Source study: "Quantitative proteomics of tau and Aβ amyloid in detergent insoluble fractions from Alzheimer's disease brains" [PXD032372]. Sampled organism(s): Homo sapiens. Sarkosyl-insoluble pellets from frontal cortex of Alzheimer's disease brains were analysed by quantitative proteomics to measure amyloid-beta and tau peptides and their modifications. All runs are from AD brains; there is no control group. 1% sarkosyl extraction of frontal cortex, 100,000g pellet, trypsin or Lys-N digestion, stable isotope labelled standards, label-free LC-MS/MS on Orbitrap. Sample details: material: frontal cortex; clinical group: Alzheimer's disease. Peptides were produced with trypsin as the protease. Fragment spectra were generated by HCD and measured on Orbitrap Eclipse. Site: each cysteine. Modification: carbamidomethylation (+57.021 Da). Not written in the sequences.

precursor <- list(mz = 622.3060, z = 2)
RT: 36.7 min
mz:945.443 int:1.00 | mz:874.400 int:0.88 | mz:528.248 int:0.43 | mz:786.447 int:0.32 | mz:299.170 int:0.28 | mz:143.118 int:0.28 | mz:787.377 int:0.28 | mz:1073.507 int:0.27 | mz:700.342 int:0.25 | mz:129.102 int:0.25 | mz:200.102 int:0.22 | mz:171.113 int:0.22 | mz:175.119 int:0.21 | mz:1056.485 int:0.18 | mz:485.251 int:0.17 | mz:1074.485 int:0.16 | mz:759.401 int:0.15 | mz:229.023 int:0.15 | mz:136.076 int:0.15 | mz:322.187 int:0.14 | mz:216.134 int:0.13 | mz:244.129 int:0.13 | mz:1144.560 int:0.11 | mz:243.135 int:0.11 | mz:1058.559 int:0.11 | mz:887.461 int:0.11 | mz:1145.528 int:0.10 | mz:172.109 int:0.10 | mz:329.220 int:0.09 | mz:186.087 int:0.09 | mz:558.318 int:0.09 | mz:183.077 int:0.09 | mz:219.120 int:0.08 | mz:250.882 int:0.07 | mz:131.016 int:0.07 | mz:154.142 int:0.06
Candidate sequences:
  VAQASSSQYFR [firm]
Mods: none; Chemical formula: C54H82N16O18; Precursor mass error: -1.5 ppm; Intensity explained: 67%; Protein: Mitogen-activated protein kinase kinase kinase 5 (MAP3K5, Q99683); Organism: Homo sapiens; Precursor neutral mass: 1242.597 Da; Residues the ladder does not order: V1-A2, S7-Q8
Fragment ions: y1 (175.119), y2 (322.187), y3 (485.251), y5 (700.342), y6 (787.377), y7 (874.400), y8 (945.443), y9 (1073.507), b2 (171.113), b3 (299.170), y9-17 (1056.485), y9-18^2+ (528.248), a2 (143.118), int AQ-28 (172.109), int AQ (200.102), imm(Y) (136.076)